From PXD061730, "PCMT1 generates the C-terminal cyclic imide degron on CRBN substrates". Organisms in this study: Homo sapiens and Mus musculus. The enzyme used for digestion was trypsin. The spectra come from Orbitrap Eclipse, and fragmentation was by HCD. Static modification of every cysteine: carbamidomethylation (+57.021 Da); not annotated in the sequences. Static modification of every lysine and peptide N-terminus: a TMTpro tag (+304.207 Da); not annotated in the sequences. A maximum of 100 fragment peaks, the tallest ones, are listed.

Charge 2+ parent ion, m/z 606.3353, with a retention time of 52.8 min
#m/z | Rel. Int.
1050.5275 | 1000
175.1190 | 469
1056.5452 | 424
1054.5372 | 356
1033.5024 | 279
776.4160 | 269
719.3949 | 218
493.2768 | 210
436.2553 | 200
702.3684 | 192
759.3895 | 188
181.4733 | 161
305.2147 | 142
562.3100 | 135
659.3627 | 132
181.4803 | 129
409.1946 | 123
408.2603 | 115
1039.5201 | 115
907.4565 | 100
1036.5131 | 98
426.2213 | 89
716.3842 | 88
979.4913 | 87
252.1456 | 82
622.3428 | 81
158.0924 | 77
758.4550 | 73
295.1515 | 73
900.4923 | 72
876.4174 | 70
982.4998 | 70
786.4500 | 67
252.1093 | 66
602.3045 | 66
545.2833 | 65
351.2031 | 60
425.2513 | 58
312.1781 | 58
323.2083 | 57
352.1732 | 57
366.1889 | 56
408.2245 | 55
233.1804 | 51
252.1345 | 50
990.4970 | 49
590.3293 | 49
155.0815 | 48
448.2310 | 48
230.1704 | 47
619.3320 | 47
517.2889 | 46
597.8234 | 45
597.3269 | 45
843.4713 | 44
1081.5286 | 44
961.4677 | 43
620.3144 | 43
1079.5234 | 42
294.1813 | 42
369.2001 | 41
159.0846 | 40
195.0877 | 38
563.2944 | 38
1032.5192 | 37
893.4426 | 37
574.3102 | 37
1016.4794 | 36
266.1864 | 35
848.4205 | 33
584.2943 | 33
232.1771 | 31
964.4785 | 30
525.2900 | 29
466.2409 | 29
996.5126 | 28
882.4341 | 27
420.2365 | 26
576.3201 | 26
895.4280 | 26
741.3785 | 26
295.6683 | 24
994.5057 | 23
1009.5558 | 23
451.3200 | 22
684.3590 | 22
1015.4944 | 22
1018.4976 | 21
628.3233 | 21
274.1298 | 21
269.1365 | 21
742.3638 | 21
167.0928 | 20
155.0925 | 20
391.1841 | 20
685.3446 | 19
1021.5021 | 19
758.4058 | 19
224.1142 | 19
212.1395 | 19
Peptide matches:
1) MGPPVGGHR: very strong, 99%
Modified residues: only the fixed ones | Elemental formula: C46[13C]7H87N15[15N]2O13S | Calculated mass: 1210.6566 Da | Error: -0.4 ppm | Intensity explained: 40% | Cleavages seen: 8 of 8 | Observed mass: 1210.656 Da | Order not shown by the fragments: none
Matched peaks: 175.1190 [y1], 312.1781 [y2], 369.2001 [y3], 426.2213 [y4], 525.2900 [y5], 622.3428 [y6], 719.3949 [y7], 776.4160 [y8], 436.2553 [b1], 493.2768 [b2], 590.3293 [b3], 786.4500 [b5], 843.4713 [b6], 900.4923 [b7], 158.0924 [y1-NH3], 295.1515 [y2-NH3], 352.1732 [y3-NH3], 409.1946 [y4-NH3], 702.3684 [y7-NH3], 759.3895 [y8-NH3], 408.2603 [a1], 758.4550 [a5], 597.3269 [precursor-H2O++], 597.8234 [precursor-NH3++], 252.1093 [int(GGH)], 252.1345 [int(GPP)], 294.1813 [int(PPV)], 351.2031 [int(GPPV)], 408.2245 [int(PPVGG)], 448.2310 [int(PVGGH)], 545.2833 [int(PPVGGH)], 305.2147 [cleaved tag]